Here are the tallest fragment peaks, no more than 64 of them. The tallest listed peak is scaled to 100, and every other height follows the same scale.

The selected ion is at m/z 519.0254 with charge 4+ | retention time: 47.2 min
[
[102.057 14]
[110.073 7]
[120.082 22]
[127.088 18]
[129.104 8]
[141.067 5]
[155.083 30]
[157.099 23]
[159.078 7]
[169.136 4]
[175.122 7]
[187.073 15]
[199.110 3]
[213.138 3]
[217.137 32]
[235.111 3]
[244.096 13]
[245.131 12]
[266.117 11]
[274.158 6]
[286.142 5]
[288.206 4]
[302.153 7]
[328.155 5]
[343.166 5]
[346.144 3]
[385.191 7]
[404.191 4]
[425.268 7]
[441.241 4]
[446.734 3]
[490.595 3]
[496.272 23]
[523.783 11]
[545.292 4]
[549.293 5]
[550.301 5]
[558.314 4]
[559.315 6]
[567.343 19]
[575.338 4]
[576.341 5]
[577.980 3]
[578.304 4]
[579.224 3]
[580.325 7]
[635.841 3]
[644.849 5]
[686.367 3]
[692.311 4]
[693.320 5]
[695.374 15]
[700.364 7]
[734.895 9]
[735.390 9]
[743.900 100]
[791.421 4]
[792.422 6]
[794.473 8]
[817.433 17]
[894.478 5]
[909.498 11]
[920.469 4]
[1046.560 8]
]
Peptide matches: {"VGEGPFPTELHDNIAAHIR": "99%"}
Modifications: none
Elemental formula: C92H141N27O28
Monoisotopic mass: 2072.0439 Da
Precursor error: +13.8 ppm
Explained intensity: 82%
Backbone bonds with an ion: 15 of 18
Stretches of unproven order: V1-G2, N13-I14
Assigned peaks:
immonium E 102.057
immonium H 110.073
immonium F 120.082
internal GP-CO 127.088
a2 129.104
internal GP 155.083
b2 157.099
internal GE-CO 159.078
y1 175.122
internal GE 187.073
internal PT 199.110
y3++ 213.138
internal PF-CO 217.137
internal GEG 244.096
internal PF 245.131
b3 286.142
y2 288.206
internal GPF 302.153
internal PTE 328.155
b4 343.166
y3 425.268
internal PTEL 441.241
y13+++ 496.272
y9++ 523.783
y14+++ 545.292
y5 567.343
internal PTELH 578.304
y10++ 580.325
y11-H2O++ 635.841
y11++ 644.849
y12-H2O++ 686.367
y12++ 695.374
y13-H2O++ 734.895
y13-NH3++ 735.390
y13++ 743.900
y7 794.473
y14++ 817.433
y16++ 894.478
y8 909.498
y9 1046.560
Probable second peptide in the scan: HYYDLAEIAETTK, charge 3, m/z 518.59; its peaks: y5 549.293, b4 579.224, b5 692.311, y7 791.421

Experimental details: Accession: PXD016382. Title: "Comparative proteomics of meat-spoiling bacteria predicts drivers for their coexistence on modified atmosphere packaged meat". The sample: material: bacterial cells; medium: meat simulation medium; time: exponential growth phase. Cleaved with trypsin. Instrument and fragmentation method: Q Exactive HF-X, HCD.